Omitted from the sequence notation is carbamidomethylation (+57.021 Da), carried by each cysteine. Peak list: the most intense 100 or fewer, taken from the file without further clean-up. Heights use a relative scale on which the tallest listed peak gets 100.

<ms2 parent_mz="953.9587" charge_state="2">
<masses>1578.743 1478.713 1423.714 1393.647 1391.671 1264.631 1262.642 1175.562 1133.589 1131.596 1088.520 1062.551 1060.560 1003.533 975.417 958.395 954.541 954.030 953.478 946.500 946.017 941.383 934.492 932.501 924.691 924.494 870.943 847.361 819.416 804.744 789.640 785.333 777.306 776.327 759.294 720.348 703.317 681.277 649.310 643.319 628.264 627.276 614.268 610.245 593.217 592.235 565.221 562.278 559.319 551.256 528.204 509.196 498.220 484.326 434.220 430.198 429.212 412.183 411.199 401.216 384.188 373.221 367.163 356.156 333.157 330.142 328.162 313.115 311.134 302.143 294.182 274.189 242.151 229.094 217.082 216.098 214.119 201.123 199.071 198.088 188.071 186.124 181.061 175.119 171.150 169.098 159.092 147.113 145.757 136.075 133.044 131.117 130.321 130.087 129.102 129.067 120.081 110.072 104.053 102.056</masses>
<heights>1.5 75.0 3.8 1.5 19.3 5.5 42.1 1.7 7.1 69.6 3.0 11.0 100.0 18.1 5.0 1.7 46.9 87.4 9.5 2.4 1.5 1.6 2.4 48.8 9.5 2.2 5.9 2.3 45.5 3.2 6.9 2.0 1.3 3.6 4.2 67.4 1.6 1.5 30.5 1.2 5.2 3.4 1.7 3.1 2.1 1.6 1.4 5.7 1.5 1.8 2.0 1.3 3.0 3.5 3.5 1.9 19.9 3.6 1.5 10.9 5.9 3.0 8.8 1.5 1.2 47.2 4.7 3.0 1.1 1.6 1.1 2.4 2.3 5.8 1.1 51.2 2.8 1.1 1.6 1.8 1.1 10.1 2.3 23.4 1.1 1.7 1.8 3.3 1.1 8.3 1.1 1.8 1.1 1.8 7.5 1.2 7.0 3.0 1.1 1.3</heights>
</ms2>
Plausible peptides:
#1 TNNVSEMAGALVASQCVR	0.99
PTMs: only the fixed ones | Error: -0.4 ppm | Backbone bonds with an ion: 16 of 17 | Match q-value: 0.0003 | Species: Trypanosoma brucei | Neutral mass: 1905.903 Da | Order not shown by the fragments: T1-N2
Fragment assignments: 175.12 [y1], 274.19 [y2], 434.22 [y3], 562.28 [y4], 649.31 [y5], 720.35 [y6], 819.42 [y7], 932.50 [y8], 1003.53 [y9], 1060.56 [y10], 1131.60 [y11], 1262.64 [y12], 1391.67 [y13], 1478.71 [y14], 216.10 [b2], 330.14 [b3], 429.21 [b4], 776.33 [b7], 847.36 [b8], 975.42 [b10], 703.32 [y6-NH3], 198.09 [b2-H2O], 199.07 [b2-NH3], 313.12 [b3-NH3], 411.20 [b4-H2O], 412.18 [b4-NH3], 627.28 [b6-H2O], 628.26 [b6-NH3], 759.29 [b7-NH3], 958.40 [b10-NH3], 302.14 [a3], 401.22 [a4], 129.07 [internal AG], 186.12 [internal NV-CO], 214.12 [internal NV], 217.08 [internal SE], 229.09 [internal NN], 242.15 [internal GAL], 328.16 [internal NNV], 102.06 [imm E], 104.05 [imm M], 133.04 [imm C(cam)]

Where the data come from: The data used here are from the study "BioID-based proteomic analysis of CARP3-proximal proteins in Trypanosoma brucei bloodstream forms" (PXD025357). The sample derives from Trypanosoma brucei. Digestion enzyme: trypsin. Spectrometer: Q Exactive. Peaks come from MaxQuant's processed lists, in which most multiply charged fragments are given as 1+.